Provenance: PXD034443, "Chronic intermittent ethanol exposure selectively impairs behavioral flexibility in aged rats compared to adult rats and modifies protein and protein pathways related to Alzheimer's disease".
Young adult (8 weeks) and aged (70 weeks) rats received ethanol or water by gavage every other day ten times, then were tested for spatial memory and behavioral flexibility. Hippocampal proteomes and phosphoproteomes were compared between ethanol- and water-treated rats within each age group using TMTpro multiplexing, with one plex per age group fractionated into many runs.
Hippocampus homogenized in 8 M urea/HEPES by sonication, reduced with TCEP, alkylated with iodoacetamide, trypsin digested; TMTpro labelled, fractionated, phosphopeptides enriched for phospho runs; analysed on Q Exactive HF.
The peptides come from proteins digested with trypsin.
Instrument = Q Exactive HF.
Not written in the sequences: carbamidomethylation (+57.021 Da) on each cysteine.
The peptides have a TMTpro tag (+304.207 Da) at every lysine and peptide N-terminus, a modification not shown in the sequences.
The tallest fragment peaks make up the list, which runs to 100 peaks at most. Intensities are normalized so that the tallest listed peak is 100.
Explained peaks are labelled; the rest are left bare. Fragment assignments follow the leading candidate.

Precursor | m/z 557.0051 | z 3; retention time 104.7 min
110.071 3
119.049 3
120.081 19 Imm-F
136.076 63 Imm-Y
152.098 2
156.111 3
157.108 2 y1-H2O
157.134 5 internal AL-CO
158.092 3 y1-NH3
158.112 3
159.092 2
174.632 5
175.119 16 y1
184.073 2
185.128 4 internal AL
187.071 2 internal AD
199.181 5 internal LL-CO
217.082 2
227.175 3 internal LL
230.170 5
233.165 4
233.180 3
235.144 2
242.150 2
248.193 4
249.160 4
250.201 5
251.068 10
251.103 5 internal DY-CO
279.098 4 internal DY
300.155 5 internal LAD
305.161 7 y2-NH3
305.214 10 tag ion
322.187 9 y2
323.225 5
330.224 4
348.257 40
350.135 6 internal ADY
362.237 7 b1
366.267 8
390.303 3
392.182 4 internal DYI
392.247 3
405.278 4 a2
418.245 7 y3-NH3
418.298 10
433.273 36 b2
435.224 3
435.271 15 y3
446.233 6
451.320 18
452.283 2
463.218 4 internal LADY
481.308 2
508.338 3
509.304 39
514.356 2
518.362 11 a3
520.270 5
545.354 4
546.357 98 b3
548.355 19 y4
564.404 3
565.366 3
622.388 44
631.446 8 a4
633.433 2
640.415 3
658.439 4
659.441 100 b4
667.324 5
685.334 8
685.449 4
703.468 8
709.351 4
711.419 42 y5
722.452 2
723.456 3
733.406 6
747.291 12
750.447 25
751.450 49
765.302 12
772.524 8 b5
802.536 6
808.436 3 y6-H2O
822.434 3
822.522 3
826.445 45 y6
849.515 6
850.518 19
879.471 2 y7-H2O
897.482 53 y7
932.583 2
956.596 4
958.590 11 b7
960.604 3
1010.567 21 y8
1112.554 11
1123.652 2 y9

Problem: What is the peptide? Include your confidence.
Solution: GALLLADYILFR
Reliability: high

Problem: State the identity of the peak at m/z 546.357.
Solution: Ion b3 is the peak at m/z 546.357: the first 3 residues (GAL), charge 1+.

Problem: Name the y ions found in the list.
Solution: y1, y2, y3, y4, y5, y6, y7, y8 and y9.

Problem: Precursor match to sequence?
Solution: Calculated m/z 557.0051 implies an error of 0.0 ppm.

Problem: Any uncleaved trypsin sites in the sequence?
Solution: No site was missed.